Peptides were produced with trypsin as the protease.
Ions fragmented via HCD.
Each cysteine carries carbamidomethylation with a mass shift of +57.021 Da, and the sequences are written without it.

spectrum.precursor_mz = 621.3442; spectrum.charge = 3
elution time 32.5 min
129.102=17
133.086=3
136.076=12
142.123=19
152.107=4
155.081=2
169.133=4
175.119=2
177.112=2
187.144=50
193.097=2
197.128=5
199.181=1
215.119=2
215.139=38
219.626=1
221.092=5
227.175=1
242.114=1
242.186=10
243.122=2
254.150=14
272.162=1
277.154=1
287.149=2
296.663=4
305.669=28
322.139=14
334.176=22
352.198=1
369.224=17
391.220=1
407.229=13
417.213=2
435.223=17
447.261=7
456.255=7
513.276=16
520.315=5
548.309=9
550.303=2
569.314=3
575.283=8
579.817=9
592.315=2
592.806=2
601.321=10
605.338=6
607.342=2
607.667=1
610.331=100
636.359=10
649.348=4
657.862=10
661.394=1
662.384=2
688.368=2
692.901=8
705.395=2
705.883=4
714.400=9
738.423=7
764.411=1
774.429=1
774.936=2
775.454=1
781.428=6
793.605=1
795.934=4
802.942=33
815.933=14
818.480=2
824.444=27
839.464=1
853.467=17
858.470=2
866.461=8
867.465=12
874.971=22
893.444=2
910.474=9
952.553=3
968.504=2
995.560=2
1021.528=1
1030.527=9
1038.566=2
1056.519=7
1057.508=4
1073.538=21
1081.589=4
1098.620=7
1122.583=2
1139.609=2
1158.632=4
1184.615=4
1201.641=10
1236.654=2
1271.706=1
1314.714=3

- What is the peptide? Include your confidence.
  ITGYIIKYEK(+43.01)PGSPPR (prob. 90%)

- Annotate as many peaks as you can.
  175.119 y(1)
369.224 y(3)
456.255 y(4)
513.276 y(5)
610.331 y(6)
305.669 y(6)++
781.428 y(7)
391.220 y(7)++
910.474 y(8)
1073.538 y(9)
1201.641 y(10)
601.321 y(10)++
1314.714 y(11)
657.862 y(11)++
714.400 y(12)++
824.444 y(14)++
874.971 y(15)++
215.139 b(2)
272.162 b(3)
435.223 b(4)
548.309 b(5)
661.394 b(6)
952.553 b(8)
1081.589 b(9)
795.934 b(14)++
352.198 y(3)-NH3
219.626 y(4)-H2O++
592.315 y(6)-H2O
296.663 y(6)-H2O++
764.411 y(7)-NH3
893.444 y(8)-NH3
1056.519 y(9)-NH3
1184.615 y(10)-NH3
592.806 y(10)-NH3++
649.348 y(11)-NH3++
705.395 y(12)-H2O++
705.883 y(12)-NH3++
815.933 y(14)-NH3++
866.461 y(15)-NH3++
197.128 b(2)-H2O
254.150 b(3)-H2O
417.213 b(4)-H2O
187.144 a(2)
407.229 a(4)
520.315 a(5)
155.081 PG internal
193.097 GY-CO internal
199.181 II-CO internal
221.092 GY internal
227.175 II internal
242.114 PGS internal
242.186 IK internal
277.154 YI internal
322.139 TGY internal
334.176 GYI internal
447.261 GYII internal
136.076 Imm-Y

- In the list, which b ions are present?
  b2, b3, b4, b5, b6, b8, b9 and b14.

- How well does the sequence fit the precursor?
  Using the theoretical m/z of 621.3439, one obtains an error of +0.5 ppm.